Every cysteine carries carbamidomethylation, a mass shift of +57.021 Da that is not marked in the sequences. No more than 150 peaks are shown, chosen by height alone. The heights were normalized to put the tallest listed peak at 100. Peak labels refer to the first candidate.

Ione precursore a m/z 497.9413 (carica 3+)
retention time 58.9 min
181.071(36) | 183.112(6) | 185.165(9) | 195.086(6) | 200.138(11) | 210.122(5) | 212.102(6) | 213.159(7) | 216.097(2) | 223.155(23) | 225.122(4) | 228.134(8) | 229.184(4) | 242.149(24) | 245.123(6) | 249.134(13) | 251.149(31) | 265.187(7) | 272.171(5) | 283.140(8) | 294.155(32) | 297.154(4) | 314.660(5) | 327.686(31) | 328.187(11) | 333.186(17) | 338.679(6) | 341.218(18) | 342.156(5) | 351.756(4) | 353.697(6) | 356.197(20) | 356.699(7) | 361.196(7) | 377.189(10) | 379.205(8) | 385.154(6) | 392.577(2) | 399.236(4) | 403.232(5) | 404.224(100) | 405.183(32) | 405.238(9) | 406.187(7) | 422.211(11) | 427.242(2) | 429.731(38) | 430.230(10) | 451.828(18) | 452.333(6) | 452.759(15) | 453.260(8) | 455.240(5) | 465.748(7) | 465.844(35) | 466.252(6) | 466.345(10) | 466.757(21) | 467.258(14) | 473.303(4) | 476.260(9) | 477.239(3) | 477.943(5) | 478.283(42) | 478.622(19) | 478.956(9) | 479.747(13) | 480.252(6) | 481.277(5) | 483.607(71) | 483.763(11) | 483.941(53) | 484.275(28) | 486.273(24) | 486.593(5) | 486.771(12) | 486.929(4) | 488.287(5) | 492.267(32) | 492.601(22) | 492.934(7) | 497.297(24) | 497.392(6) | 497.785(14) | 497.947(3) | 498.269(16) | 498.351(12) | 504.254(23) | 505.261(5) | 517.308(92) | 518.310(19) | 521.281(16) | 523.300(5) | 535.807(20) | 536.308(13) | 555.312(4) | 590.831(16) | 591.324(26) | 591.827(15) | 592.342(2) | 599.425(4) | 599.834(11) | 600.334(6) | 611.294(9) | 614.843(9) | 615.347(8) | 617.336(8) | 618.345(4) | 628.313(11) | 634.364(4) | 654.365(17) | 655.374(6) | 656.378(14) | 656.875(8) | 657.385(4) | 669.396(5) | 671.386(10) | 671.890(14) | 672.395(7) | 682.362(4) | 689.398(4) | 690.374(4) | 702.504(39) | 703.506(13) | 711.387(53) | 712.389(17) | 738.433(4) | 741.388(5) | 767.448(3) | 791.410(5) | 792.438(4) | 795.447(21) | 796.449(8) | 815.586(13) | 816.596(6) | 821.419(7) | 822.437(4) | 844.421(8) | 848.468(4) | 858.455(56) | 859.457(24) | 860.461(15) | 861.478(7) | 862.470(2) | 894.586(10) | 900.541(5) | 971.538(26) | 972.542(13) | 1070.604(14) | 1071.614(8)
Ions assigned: b1 181.07 | int. VI-CO 185.17 | int. GH 195.09 | int. QV-CO 200.14 | int. VI 213.16 | int. HL-CO 223.16 | int. QV 228.13 | int. LQ 242.15 | y2-NH3 245.12 | int. HL 251.15 | b2 294.16 | y6²⁺ 327.69 | y6²⁺ isotope 328.19 | y3 333.19 | int. LQV 341.22 | int. FGH 342.16 | y7²⁺ 356.20 | y7²⁺ isotope 356.70 | int. GHLA 379.21 | y4 404.22 | b3-NH3 405.18 | b3-NH3 isotope 406.19 | b3 422.21 | y8²⁺ 429.73 | y8²⁺ isotope 430.23 | int. IFGH 455.24 | b8-NH3²⁺ 479.75 | b8-NH3²⁺ isotope 480.25 | y9²⁺ 486.27 | y9²⁺ isotope 486.77 | int. QVIF 488.29 | precursor-NH3³⁺ 492.27 | precursor-NH3³⁺ isotope 492.60 | precursor-NH3³⁺ 2nd isotope 492.93 | b4-NH3 504.25 | b4-NH3 isotope 505.26 | y5 517.31 | y5 isotope 518.31 | b4 521.28 | y10²⁺ 535.81 | y10²⁺ isotope 536.31 | y11-H2O²⁺ 590.83 | y11-NH3²⁺ 591.32 | y11-NH3²⁺ isotope 591.83 | y11²⁺ 599.83 | y11²⁺ isotope 600.33 | b5-NH3 617.34 | b5-NH3 isotope 618.35 | b5 634.36 | y6 654.37 | y6 isotope 655.37 | y12²⁺ 656.38 | y12²⁺ isotope 656.88 | y7 711.39 | y7 isotope 712.39 | y8 858.46 | y8 isotope 859.46 | y8 2nd isotope 860.46 | y9 971.54 | y9 isotope 972.54 | y10 1070.60 | y10 isotope 1071.61
Proposed peptide: [Carbamyl]-HLQVIFGHLAASR
Confidence: 99%
Other candidates: none
Modified residues: carbamylation on the N-terminus
Molecular formula: C67H106N22O17
Calculated monoisotopic mass: 1490.8106 Da
Error: -5.7 ppm
Share of listed intensity explained: 57%

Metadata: The sample derives from Homo sapiens. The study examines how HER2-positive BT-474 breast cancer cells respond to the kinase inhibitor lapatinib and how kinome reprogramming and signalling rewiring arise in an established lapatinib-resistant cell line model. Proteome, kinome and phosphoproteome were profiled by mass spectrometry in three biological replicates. The digestion used trypsin. Precursors were fragmented using HCD.